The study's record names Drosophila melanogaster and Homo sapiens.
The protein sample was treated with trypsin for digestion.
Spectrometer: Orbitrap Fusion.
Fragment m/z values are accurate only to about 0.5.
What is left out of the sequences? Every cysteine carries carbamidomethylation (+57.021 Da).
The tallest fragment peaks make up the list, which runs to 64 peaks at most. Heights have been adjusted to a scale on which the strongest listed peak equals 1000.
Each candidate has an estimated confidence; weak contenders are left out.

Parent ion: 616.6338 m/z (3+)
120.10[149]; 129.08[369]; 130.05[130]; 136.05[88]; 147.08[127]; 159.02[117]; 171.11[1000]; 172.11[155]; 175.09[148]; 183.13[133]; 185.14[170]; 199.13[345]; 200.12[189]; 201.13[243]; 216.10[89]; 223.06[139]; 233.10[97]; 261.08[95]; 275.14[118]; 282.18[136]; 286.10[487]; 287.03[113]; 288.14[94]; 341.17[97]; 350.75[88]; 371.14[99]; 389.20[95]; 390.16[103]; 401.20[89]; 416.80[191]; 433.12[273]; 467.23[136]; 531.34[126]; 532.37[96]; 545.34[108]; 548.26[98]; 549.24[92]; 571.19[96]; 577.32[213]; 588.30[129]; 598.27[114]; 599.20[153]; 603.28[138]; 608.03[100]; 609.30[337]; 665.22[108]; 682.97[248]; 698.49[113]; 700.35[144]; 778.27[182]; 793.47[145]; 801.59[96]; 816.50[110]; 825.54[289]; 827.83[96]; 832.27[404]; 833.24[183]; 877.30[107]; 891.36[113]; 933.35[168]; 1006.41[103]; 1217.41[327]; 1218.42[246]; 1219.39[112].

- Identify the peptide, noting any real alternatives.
  #1 VVDGLM(ox)PNEVDDSWKK, 99%

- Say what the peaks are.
  y_1 at 147.08; y_2 at 275.14; y_4 at 548.26; y_6 at 778.27; y_7 at 877.30; y_8 at 1006.41; y_10 at 1217.41; y_10 2+ at 609.30; y_11 2+ at 682.97; y_14 2+ at 825.54; b_2 at 199.13; b_4 at 371.14; y_1-H2O at 129.08; a_2 at 171.11; a_3 at 286.10; a_6 at 603.28; immonium W at 159.02; y_10 isotope at 1218.42